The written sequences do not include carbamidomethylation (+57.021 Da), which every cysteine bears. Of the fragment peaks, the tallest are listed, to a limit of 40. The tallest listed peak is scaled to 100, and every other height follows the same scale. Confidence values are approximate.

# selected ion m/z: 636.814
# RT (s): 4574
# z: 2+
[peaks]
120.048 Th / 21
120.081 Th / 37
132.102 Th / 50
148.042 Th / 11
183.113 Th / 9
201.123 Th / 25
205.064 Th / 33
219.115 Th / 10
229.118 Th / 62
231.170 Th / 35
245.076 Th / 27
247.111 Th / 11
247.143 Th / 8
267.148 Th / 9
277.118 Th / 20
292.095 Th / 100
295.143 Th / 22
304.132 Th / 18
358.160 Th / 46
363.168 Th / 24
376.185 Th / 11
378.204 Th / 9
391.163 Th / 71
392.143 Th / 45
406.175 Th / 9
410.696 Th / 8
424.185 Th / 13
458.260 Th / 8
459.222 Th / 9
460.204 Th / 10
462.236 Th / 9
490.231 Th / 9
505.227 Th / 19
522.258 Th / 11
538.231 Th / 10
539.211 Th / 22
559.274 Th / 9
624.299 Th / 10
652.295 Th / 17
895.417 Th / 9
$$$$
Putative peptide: LDEFFVSGM[Oxidation]VI (prob. 0.99)
Chemical formula: C59H89N11O18S
Theoretical neutral mass: 1271.6108 Da
Matched intensity: 69%
Protein: Calpain-B-like isoform X1 (LOC116292719, A0A6P8HTG6)
Residues: 661-671
Fragment assignments: 120.081 (imm F), 132.102 (y1), 201.123 (a2), 229.118 (b2), 231.170 (y2), 292.095 (internal SGM[Oxidation]), 304.132 (internal GM[Oxidation]V), 358.160 (b3), 378.204 (y3), 391.163 (internal VSGM[Oxidation]), 392.143 (internal DEF), 406.175 (internal EFF-H2O), 424.185 (internal EFF), 458.260 (y5-CH4SO), 505.227 (b4), 522.258 (y5), 539.211 (internal DEFF), 624.299 (a5), 652.295 (b5), 895.417 (b8)

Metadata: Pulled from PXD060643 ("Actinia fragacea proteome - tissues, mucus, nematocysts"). Source species: Actinia fragacea. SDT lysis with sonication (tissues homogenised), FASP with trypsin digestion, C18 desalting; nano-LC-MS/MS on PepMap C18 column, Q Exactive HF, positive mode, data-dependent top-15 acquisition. Recorded for this sample: material: nematocysts; extract: SDT buffer protein extract, trypsin digest. Proteins were subjected to digestion with trypsin. The spectra were recorded on Q Exactive HF.